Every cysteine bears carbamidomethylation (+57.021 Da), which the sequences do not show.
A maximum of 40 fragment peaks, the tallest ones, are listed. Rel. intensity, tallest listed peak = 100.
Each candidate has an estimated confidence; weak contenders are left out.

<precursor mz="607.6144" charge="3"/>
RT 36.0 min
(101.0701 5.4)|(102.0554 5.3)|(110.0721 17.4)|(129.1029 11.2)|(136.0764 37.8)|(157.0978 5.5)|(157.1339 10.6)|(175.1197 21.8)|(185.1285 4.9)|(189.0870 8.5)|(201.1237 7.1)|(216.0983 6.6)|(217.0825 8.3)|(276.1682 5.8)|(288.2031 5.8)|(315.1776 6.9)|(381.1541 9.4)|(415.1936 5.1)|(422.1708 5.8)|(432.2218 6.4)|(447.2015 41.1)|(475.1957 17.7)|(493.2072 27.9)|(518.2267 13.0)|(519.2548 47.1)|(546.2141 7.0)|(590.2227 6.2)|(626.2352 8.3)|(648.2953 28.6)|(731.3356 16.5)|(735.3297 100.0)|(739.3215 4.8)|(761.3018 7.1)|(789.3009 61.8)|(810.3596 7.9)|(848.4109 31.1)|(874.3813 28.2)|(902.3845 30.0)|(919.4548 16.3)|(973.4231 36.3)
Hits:
1) YGGMHGGEIALSESQER 99%
Cleavages seen: 9 of 16 | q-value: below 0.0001 | Measured neutral mass: 1819.821 Da | Residues the ladder does not order: Y1-H5, G6-E8, Q15-E16
Explained peaks: 175.1197 is y1, 432.2218 is y3, 519.2548 is y4, 648.2953 is y5, 735.3297 is y6, 848.4109 is y7, 919.4548 is y8, 546.2141 is b5, 789.3009 is b8, 902.3845 is b9, 973.4231 is b10, 415.1936 is y3-17, 761.3018 is a8, 157.1339 is int IA-28, 185.1285 is int IA, 189.0870 is int SE-28, 201.1237 is int LS, 216.0983 is int SQ, 217.0825 is int SE, 381.1541 is int HGGE, 101.0701 is imm Q, 102.0554 is imm E, 110.0721 is imm H, 136.0764 is imm Y

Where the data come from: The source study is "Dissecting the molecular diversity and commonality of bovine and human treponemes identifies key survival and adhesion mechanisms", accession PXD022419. Conditions of this sample: material: cell pellet. Proteins were cut into peptides with trypsin. The instrument was Q Exactive.